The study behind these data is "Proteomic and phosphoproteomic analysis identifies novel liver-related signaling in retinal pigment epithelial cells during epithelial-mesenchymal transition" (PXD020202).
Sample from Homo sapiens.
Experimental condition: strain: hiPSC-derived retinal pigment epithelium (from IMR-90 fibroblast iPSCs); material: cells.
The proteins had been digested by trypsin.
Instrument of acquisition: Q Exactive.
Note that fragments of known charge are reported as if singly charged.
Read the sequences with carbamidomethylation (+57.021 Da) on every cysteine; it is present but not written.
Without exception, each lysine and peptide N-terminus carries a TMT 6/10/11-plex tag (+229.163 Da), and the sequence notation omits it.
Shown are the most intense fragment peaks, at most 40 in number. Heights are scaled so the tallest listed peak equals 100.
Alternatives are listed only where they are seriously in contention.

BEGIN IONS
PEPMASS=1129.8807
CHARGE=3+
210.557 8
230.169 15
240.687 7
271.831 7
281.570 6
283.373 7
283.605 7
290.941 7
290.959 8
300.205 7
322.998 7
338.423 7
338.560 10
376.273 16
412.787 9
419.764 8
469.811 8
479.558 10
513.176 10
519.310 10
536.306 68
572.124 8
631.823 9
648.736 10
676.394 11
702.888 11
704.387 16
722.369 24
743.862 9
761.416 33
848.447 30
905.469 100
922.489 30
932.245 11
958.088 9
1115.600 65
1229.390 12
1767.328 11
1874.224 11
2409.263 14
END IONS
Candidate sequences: {"AAFGQGSGPIM[+15.9949]LDEVQCTGTEASLADCK": 0.90}
Molecular formula: C136[13C]8H233N35[15N]2O50S3; Calculated mass: 3386.6198 Da; Precursor mass error: +0.1 ppm; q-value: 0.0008; Species: Homo sapiens
Fragment assignments: cleaved tag 230.169; y1 376.273; b3 519.310; y2 536.306; y10-H2O++ 631.823; a5 676.394; b5 704.387; y4 722.369; b6 761.416; b7 848.447; b8 905.469; y6 922.489; b10 1115.600